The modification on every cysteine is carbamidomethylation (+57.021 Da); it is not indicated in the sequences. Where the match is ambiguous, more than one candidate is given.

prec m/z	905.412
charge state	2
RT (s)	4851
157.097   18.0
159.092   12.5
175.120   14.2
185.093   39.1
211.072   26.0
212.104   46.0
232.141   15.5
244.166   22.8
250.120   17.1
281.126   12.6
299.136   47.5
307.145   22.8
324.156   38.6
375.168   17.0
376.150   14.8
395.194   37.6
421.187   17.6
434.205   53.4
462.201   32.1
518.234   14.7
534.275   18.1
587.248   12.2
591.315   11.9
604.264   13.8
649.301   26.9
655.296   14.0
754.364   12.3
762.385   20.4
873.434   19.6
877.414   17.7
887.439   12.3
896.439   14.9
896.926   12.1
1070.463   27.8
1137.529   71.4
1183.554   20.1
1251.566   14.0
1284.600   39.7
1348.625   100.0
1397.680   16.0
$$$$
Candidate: SPNYPNPYDIDLNCK, 99%
Mods: only the fixed ones | Molecular formula: C79H116N20O27S | Matched intensity: 61% | Source protein: Cubilin (A0A8R2R269) | Position in protein: 2054-2068 | Taxon: Bombyx mori | Residues the ladder does not order: S1-P2, P7-Y8, C14-K15
Fragment assignments:
157.097,a2
185.093,b2
212.104,int. PN
281.126,b3-18
299.136,b3
307.145,y2
375.168,int. PNY
376.150,int. PYD
421.187,y3
434.205,a4
462.201,b4
534.275,y4
587.248,int. PNPYD
604.264,int. PYDID
649.301,y5
762.385,y6
877.414,y7
1137.529,y9
1251.566,y10
1348.625,y11

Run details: The sample comes from Bombyx mori. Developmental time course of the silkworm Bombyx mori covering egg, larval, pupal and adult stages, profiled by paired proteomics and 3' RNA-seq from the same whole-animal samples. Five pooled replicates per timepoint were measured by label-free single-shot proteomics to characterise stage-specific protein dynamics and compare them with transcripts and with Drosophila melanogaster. Sample conditions: material: whole animal; time: pupa, day 3 post-pupation; stage: pupa. Proteins were proteolysed with trypsin. How were the spectra acquired? On Orbitrap Exploris 480, using HCD.